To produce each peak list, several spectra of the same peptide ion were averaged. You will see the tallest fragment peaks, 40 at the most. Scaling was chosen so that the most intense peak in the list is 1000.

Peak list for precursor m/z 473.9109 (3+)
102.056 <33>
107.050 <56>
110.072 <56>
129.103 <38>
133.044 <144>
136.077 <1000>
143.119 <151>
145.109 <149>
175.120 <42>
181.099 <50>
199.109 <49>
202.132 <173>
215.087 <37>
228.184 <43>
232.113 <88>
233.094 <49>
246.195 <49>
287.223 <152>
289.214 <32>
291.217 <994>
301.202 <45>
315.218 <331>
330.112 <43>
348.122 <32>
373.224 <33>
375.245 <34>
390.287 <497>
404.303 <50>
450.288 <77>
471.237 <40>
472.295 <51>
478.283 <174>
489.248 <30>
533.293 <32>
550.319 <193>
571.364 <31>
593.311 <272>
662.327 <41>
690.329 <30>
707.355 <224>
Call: [iTRAQ4plex]-GIYDNYC[Carbamidomethyl]VK[iTRAQ4plex], probability 99%
Order not shown by the fragments: none
Peak assignments:
102.056 <33> <n/a>
107.050 <56> <n/a>
110.072 <56> <n/a>
129.103 <38> <n/a>
133.044 <144> <immonium C(cam)>
136.077 <1000> <immonium Y>
143.119 <151> <n/a>
145.109 <149> <cleaved tag>
175.120 <42> <n/a>
181.099 <50> <n/a>
199.109 <49> <n/a>
202.132 <173> <b1>
215.087 <37> <n/a>
228.184 <43> <n/a>
232.113 <88> <n/a>
233.094 <49> <n/a>
246.195 <49> <n/a>
287.223 <152> <a2>
289.214 <32> <n/a>
291.217 <994> <y1>
301.202 <45> <n/a>
315.218 <331> <b2>
330.112 <43> <n/a>
348.122 <32> <n/a>
373.224 <33> <n/a>
375.245 <34> <n/a>
390.287 <497> <y2>
404.303 <50> <n/a>
450.288 <77> <a3>
471.237 <40> <n/a>
472.295 <51> <n/a>
478.283 <174> <b3>
489.248 <30> <n/a>
533.293 <32> <y3-NH3>
550.319 <193> <y3>
571.364 <31> <n/a>
593.311 <272> <b4>
662.327 <41> <n/a>
690.329 <30> <b5-NH3>
707.355 <224> <b5>

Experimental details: Organism of origin: Plasmodium falciparum. Fragmentation = HCD.